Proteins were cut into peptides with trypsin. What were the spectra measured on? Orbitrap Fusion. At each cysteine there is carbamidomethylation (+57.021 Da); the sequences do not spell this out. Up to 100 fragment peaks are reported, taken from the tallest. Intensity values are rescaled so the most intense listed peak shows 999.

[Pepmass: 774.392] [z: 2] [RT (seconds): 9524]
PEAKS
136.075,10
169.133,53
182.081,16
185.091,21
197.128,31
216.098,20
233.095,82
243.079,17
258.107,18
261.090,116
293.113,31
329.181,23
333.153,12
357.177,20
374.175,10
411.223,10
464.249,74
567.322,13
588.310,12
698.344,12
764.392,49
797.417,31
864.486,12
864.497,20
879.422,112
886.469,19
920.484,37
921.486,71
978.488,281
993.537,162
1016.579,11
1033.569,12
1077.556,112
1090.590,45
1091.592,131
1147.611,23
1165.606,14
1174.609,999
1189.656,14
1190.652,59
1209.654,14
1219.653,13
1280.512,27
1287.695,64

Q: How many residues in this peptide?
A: Peptide length = 13 residues.

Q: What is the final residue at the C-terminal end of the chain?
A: The residue is tyrosine (Y).

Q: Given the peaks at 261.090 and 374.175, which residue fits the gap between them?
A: A gap of 113.085 fits leucine or isoleucine (L/I), residue mass 113.084.

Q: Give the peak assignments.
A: [(182.08, "y1"), (764.39, "y6"), (879.42, "y7"), (978.49, "y8"), (1077.56, "y9"), (1174.61, "y10"), (1287.70, "y11"), (261.09, "b2"), (374.18, "b3"), (293.11, "y2-H2O"), (243.08, "b2-H2O"), (1219.65, "b11-H2O"), (233.10, "a2"), (169.13, "int. PV-CO"), (185.09, "int. PS"), (197.13, "int. PV"), (411.22, "int. PVVD"), (567.32, "int. PVVDR"), (136.08, "imm Y")]

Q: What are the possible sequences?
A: EMLPVVDRPSIEY
Certainty: 99%